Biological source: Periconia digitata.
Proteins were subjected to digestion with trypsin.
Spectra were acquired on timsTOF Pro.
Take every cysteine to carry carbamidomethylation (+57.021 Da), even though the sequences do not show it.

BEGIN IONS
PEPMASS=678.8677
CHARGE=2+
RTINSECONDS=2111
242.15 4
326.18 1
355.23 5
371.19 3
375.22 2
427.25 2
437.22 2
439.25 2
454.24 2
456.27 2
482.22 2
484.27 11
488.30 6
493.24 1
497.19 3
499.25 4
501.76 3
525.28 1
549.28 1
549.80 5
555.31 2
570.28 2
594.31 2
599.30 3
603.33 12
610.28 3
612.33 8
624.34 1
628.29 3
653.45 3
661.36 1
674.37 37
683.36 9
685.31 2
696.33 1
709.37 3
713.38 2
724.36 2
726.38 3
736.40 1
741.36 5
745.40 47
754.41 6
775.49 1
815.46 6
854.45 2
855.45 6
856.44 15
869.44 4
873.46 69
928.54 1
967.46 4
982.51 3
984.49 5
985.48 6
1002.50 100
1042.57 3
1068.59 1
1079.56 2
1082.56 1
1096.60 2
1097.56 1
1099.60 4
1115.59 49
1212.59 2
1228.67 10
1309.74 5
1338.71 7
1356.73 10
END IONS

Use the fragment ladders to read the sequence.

With a charge of 2+, the precursor at m/z 678.8677 amounts to 1355.721 Da as a neutral molecule.

y ions in order from the C-terminus, measured from water plus a proton (19.018):
y ion 375.22: +356.20 = unidentified residues
y ion 488.30: +113.08 = L/I
y ion 603.33: +115.03 = D
y ion 674.37: +71.04 = A
y ion 745.40: +71.03 = A
y ion 873.46: +128.06 = Q
y ion 1002.50: +129.04 = E
y ion 1115.59: +113.09 = L/I
y ion 1228.67: +113.08 = L/I
Subtract the last y ion from the whole peptide (MH+): 128.06 = a gap, perhaps Q, or A + G

In the b series, reading runs from the N-terminus and begins at a proton (1.007):
b ion 242.15: +241.14 = a gap, perhaps L/I + Q
b ion 355.23: +113.08 = L/I
b ion 484.27: +129.04 = E
b ion 612.33: +128.06 = Q
b ion 683.36: +71.03 = A
b ion 754.41: +71.05 = A
b ion 869.44: +115.03 = D
b ion 982.51: +113.07 = L/I
Step from the last b ion to MH+ less water: 356.21 = unidentified residues

Together the steps give (128.06 Da)LLEQAADL(356.20 Da), with each open stretch written as its mass. Each L may be isoleucine.

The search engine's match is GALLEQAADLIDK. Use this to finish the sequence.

128.06 = GA (calculated 128.059)
356.20 = IDK (calculated 356.206)
Peptide mass: 1355.730 Da (calculated).

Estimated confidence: firm
Ions assigned:
y(3) 375.22
y(4) 488.30
y(5) 603.33
y(6) 674.37
y(7) 745.40
y(8) 873.46
y(9) 1002.50
y(9) 2+ 501.76
y(10) 1115.59
y(11) 1228.67
b(3) 242.15
b(4) 355.23
b(5) 484.27
b(6) 612.33
b(7) 683.36
b(8) 754.41
b(9) 869.44
b(10) 982.51
y(8)-H2O 855.45
y(8)-NH3 856.44
y(9)-H2O 984.49
y(9)-NH3 985.48
y(9)-NH3 2+ 493.24
y(10)-H2O 1097.56
y(10)-H2O 2+ 549.28
y(10)-NH3 2+ 549.80
b(6)-H2O 594.31
b(8)-H2O 736.40
p 1356.73
int. LEQ 371.19